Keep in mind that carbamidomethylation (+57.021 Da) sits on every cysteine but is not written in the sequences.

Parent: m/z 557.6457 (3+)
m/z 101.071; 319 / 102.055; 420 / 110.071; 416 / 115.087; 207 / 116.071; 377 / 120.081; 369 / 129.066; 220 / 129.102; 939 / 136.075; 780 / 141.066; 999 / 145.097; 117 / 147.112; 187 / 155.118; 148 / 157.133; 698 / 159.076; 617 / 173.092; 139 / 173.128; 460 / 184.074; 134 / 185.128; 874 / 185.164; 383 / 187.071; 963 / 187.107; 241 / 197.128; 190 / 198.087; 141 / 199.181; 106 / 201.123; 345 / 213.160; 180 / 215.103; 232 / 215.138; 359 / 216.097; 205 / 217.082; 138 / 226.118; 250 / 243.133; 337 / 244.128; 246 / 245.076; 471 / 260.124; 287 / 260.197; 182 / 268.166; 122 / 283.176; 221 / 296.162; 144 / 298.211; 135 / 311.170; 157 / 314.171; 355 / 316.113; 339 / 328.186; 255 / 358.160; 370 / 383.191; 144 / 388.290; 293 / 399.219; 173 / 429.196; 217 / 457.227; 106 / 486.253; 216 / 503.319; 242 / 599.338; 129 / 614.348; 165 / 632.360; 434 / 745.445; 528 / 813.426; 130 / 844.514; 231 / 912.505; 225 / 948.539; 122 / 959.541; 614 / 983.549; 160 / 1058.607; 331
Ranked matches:
* ADELALVDVLEDKLK: about even
* ADELALVDVIEDKLK: about even
The I/L forms fit the peaks equally well.
Observed mass: 1669.915 Da
Assignments (best match): 102.055 = imm(E) | 129.102 = y_1-H2O | 147.112 = y_1 | 159.076 = a_2 | 187.071 = b_2 | 260.197 = y_2 | 296.162 = ELA-H2O internal | 298.211 = LAL internal | 314.171 = ELA internal | 316.113 = b_3 | 328.186 = LVD internal | 358.160 = DEL internal | 388.290 = y_3 | 429.196 = b_4 | 457.227 = DVLE internal | 486.253 = LEDK internal | 503.319 = y_4 | 614.348 = y_5-H2O | 632.360 = y_5 | 745.445 = y_6 | 844.514 = y_7 | 959.541 = y_8 | 1058.607 = y_9

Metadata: Sample: Homo sapiens. Recorded for this sample: strain: EBV-transformed B-lymphoblastoid cell line; material: cells; medium: RPMI with 10% fetal calf serum; extract: HLA-DQ bound peptides, anti-DQ affinity purification and acid elution; method: nano-LC C18, Q Exactive data-dependent acquisition, positive mode. Which fragmentation method? HCD.